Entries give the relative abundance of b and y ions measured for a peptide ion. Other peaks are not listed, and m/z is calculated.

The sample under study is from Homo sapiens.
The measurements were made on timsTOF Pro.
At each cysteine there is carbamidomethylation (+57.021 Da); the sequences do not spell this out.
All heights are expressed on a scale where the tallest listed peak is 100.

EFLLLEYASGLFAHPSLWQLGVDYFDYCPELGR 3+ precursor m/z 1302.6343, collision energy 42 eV
390.2024 77 b3
503.2864 98 b4
571.3198 56 y5
731.3505 54 y6
795.8483 56 y13(2+)
908.4764 26 b7
979.5135 84 b8
1066.5455 71 b9
1102.0648 100 b19(2+)
1156.5092 31 y9
1158.0437 87 y19(2+)
1236.6511 35 b11
1383.7195 16 b12

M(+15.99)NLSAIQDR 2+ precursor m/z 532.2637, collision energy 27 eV
262.0856 52 b2
290.1459 41 y2
375.1697 53 b3
418.2045 62 y3
462.2017 15 b4
531.2885 37 y4
533.2388 72 b5
602.3256 78 y5
646.3229 36 b6
689.3577 100 y6
774.3815 10 b7
802.4418 88 y7
916.4847 32 y8

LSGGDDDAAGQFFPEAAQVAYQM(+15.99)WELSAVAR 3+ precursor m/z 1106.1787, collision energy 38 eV
345.2245 86 y3
416.2616 51 y4
503.2936 85 y5
685.3321 100 y11(2+)
745.4203 35 y7
802.3214 46 b9
834.4141 58 y14(2+)
859.3428 81 b10
931.4996 97 y8
987.4014 98 b11
1018.4990 58 y18(2+)
1078.5350 39 y9
1206.5936 81 y10
1378.5909 9 b14
1440.6940 53 y12

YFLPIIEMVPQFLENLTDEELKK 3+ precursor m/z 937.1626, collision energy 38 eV
311.1390 100 b2
388.2918 57 y3
424.2231 37 b3
521.2758 23 b4
634.3599 16 b5
646.3770 38 y5
747.4440 23 b6
761.4039 43 y6
852.4462 42 y14(2+)
862.4517 21 y7
876.4866 41 b7
901.9803 53 y15(2+)
967.5006 48 y16(2+)
975.5357 28 y8
1032.0219 27 y17(2+)
1088.5640 25 y18(2+)
1089.5786 20 y9
1106.5955 40 b9
1145.1060 52 y19(2+)
1193.6323 42 y20(2+)
1218.6212 13 y10
1250.1744 34 y21(2+)

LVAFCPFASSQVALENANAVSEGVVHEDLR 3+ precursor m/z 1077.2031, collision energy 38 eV
284.1969 23 b3
288.2030 71 y2
431.2653 75 b4
570.7858 56 y10(2+)
591.2960 100 b5
805.4001 75 y15(2+)
835.4171 42 b7
869.9214 43 y16(2+)
906.4542 28 b8
926.4634 29 y17(2+)
961.9819 51 y18(2+)
1011.5162 47 y19(2+)
1053.5323 31 y9
1075.5454 32 y20(2+)
1080.5183 5 b10
1119.0615 21 y21(2+)
1140.5643 23 y10
1162.5775 22 y22(2+)
1208.5769 18 b11
1320.1566 18 y25(2+)
1378.6824 23 b13
1400.1720 49 y26(2+)

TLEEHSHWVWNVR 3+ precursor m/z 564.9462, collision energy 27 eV
417.6907 77 b7(2+)
574.3096 35 y4
610.2831 62 b5
673.3780 58 y5
675.3286 100 y10(2+)
697.3151 76 b6
739.8499 76 y11(2+)
834.3741 60 b7
859.4573 16 y6
996.5162 7 y7

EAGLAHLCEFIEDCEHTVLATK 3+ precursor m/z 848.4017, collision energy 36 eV
248.1605 73 y2
258.1085 40 b3
319.1976 42 y3
371.1925 58 b4
385.2320 64 y7(2+)
432.2816 18 y4
442.2296 47 b5
529.7686 42 y9(2+)
531.3501 32 y5
579.2885 31 b6
621.3028 31 b11(2+)
632.3978 24 y6
692.3726 35 b7
769.4567 24 y7
781.8796 47 y13(2+)
887.8742 46 b15(2+)
956.4036 56 b16(2+)
1051.4877 26 y17(2+)
1058.5299 4 y9
1087.0062 39 y18(2+)
1113.0037 69 b19(2+)
1128.5143 100 b10
1148.5223 20 b20(2+)
1173.5569 32 y10

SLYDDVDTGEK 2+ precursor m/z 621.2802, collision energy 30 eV
364.1867 33 b3
434.2245 50 y4
479.2137 26 b4
549.2515 100 y5
594.2406 44 b5
648.3199 30 y6
693.3090 60 b6
763.3469 27 y7
878.3738 73 y8
1041.4371 42 y9
1154.5211 20 y10

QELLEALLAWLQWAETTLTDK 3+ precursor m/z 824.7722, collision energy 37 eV
363.1874 77 y3
371.1925 81 b3
476.2715 25 y4
484.2766 43 b4
532.7666 55 y9(2+)
596.7958 100 y10(2+)
613.3192 50 b5
678.3668 34 y6
684.3563 31 b6
797.4404 55 b7
807.4094 71 y7
878.4465 80 y8
910.5244 58 b8
981.5615 79 b9
1064.5259 78 y9
1167.6409 26 b10
1192.5845 57 y10
1305.6685 45 y11

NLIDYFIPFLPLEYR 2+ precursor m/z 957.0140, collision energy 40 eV
228.1343 42 b2
338.1823 20 y2
456.2453 23 b4
467.2249 14 y3
619.3086 27 b5
677.3617 32 y5
766.3770 100 b6
790.4457 30 y6
879.4611 10 b7
1034.5669 20 y8
1147.6510 18 y9
1294.7195 19 y10
1457.7827 18 y11

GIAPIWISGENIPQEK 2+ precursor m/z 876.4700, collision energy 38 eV
404.2140 97 y3
501.2668 79 y4
614.3508 78 y5
638.3661 100 b6
751.4501 64 b7
857.4363 71 y7
914.4578 50 y8
1001.4898 31 y9
1114.5739 45 y10

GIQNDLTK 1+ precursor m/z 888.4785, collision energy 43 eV
299.1714 52 b3
413.2143 100 b4
528.2413 47 b5
641.3253 32 b6
742.3730 69 b7